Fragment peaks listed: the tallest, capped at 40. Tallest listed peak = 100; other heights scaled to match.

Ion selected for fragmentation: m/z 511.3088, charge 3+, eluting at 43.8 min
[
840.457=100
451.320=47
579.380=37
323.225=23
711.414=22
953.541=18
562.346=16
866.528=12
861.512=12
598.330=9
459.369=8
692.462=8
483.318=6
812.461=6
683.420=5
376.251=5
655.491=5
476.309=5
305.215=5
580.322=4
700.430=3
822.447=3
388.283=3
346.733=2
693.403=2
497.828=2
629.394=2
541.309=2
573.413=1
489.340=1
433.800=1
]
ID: ELRAAGIEIQK[TMTpro] - near certain
Monoisotopic mass: 1530.9054 Da | Taxon: Homo sapiens | Neutral mass: 1530.905 Da
Peaks accounted for: 451.320 y1 +K[TMTpro] | 579.380 y2 +Q | 692.462 y3 +I | 346.733 y3 2+ | 541.309 b5 | 598.330 b6 +G | 711.414 b7 +I | 840.457 b8 +E | 953.541 b9 +I | 562.346 y2-NH3 | 580.322 b6-H2O | 693.403 b7-H2O | 822.447 b8-H2O | 683.420 a7 | 812.461 a8 | 305.215 tag ion

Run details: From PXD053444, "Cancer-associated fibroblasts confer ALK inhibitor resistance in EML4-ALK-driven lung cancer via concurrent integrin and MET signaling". The sample is from Homo sapiens. Sample details: run type: fraction series; extract: whole proteome (no phospho-enrichment); tmt channels: vehicle (DMSO) or ALK inhibitor (AL1), monoculture or coculture with fibroblasts, 4 replicates each; fraction: 09. Protease used: trypsin. Acquisition instrument: Q Exactive.